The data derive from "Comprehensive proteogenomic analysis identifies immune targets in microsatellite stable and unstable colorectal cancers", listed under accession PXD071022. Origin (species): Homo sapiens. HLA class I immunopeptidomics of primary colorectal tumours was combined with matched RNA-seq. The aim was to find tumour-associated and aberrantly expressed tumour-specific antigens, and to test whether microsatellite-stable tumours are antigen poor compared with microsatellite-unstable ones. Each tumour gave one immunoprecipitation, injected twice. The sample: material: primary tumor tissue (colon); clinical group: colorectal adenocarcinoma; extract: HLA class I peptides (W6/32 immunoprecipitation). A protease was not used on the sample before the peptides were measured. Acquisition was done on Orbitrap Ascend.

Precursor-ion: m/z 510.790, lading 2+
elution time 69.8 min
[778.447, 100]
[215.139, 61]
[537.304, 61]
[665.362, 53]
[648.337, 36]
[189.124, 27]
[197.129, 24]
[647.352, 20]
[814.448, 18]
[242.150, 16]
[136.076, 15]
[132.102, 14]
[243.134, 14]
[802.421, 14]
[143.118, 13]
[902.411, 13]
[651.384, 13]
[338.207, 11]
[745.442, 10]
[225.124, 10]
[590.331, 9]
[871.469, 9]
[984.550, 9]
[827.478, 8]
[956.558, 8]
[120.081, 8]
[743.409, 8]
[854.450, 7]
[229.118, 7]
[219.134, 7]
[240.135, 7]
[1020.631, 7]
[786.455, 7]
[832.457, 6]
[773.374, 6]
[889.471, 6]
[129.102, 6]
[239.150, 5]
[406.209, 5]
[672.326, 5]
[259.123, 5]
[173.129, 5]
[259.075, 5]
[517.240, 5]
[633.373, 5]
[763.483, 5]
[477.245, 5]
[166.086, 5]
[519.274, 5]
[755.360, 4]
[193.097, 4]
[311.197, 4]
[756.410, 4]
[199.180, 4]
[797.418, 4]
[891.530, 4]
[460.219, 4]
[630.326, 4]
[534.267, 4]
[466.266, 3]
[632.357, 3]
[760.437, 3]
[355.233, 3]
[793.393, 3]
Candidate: ELLQKGYGL [firm]
Chemical formula: C47H77N11O14
Calculated mass: 1019.5651 Da
Explained intensity: 62%
Bond coverage: 6 of 8
Observed mass: 1019.565 Da
Stretches of unproven order: K5-Y7
Peaks accounted for: y1 = 132.102, Y immonium = 136.076, y2 = 189.124, a2 = 215.139, b2-H2O = 225.124, internal LQ = 242.150, b2 = 243.134, b3-H2O = 338.207, internal LLQ = 355.233, internal KGYG = 406.209, b4-H2O = 466.266, internal QKGY = 477.245, y5 = 537.304, y6-NH3 = 648.337, b6-H2O = 651.384, y6 = 665.362, y7 = 778.447, b7-H2O = 814.448, b7 = 832.457, b8-H2O = 871.469, b8 = 889.471, y8 = 891.530